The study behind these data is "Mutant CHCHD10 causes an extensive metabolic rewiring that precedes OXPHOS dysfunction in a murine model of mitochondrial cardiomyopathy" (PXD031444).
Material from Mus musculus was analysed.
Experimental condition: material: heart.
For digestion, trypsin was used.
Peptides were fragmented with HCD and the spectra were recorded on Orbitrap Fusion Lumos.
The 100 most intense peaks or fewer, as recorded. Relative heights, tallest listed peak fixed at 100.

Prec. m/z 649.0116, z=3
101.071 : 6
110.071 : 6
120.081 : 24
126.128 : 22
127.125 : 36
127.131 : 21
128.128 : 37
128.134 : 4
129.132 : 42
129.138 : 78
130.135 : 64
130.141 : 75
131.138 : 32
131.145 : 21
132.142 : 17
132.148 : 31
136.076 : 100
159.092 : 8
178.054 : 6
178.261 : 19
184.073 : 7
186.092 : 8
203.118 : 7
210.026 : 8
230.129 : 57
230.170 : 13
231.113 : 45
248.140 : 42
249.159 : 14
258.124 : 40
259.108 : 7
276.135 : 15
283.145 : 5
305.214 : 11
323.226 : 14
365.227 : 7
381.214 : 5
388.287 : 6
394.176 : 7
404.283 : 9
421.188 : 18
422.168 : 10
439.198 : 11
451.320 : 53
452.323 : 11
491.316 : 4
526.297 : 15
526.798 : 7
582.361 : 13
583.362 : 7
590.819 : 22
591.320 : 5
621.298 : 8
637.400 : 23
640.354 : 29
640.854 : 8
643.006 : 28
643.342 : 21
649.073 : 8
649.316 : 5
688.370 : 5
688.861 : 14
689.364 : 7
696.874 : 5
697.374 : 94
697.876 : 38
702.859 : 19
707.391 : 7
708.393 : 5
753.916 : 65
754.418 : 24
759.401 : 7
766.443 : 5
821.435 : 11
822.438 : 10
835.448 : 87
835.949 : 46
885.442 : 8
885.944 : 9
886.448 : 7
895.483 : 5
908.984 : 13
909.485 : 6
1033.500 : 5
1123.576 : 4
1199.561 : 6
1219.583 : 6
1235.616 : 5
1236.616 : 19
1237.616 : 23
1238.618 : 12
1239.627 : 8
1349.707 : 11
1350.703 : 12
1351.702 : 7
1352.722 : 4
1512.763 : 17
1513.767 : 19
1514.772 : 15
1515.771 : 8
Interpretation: QFYINVEREEWK(tmtpro)
Posterior probability: 99%
Formula: C84[13C]7H134N20[15N]2O25
Precursor mass error: +3.3 ppm
Explained intensity: 72%
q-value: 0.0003
Peak labels:
immonium Y: 136.076
y8++: 697.374
y10++: 835.448
reporter: 129.138
reporter: 130.141
y9++: 753.916
reporter: 130.135
y1: 451.320
y10++ 13C: 835.949
reporter: 129.132
a2: 248.140
b2-H2O: 258.124
y8++ 13C: 697.876
reporter: 128.128
reporter: 127.125
reporter: 131.138
reporter: 132.148
y7++: 640.354
prec-H2O+++: 643.006
immonium F: 120.081
y9++ 13C: 754.418
y2: 637.400
y6++: 590.819
reporter: 126.128
prec-H2O+++ 13C: 643.342
reporter: 131.145
reporter: 127.131
b3-H2O: 421.188
reporter: 132.142
b2: 276.135
y5++: 526.297
y8-NH3++: 688.861
y11++: 908.984
b3: 439.198
y1 13C: 452.323
cleaved tag: 305.214
b3-NH3: 422.168
y7++ 13C: 640.854
immonium W: 159.092
y8-NH3++ 13C: 689.364
b2-NH3: 259.108
y5++ 13C: 526.798
a1: 101.071
y11++ 13C: 909.485
y3: 766.443
y4: 895.483
y6++ 13C: 591.320
y8-H2O++: 688.370
reporter: 128.134